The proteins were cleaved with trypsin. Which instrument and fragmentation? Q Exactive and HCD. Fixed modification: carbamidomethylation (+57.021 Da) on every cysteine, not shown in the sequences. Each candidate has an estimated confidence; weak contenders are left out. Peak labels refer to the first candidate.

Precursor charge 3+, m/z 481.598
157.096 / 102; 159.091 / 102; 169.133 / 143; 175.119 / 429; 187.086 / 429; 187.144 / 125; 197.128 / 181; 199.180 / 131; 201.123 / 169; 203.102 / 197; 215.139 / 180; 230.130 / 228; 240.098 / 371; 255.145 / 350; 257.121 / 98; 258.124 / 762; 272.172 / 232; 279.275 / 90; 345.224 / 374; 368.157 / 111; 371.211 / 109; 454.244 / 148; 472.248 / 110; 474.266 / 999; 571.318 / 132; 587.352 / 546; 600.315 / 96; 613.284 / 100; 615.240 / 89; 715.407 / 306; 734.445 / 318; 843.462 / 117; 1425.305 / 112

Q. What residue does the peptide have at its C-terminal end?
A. R = arginine.

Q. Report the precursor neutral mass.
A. 1441.772 Da, which is the difference m/z − 1.00728 multiplied by 3.

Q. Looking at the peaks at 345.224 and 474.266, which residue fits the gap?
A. A gap of 129.042 fits glutamate (E), residue mass 129.043.

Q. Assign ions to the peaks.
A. 175.119 -> y(1) +R, 345.224 -> y(3) +AV, 474.266 -> y(4) +E, 587.352 -> y(5) +I, 715.407 -> y(6) +Q, 843.462 -> y(7) +Q, 258.124 -> b(2) +AW, 371.211 -> b(3) +I, 472.248 -> b(4) +T, 600.315 -> b(5) +Q, 454.244 -> b(4)-H2O, 230.130 -> a(2), 187.144 -> internal IT-CO, 197.128 -> internal IT-H2O, 215.139 -> internal IT, 159.091 -> imm. W

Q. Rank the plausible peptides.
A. AWITQQQIEAVR
Estimated confidence: high
Lower-ranked matches: n/a

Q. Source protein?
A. Large ribosomal subunit protein uL16 (rplP, O66438), residues 41 to 52.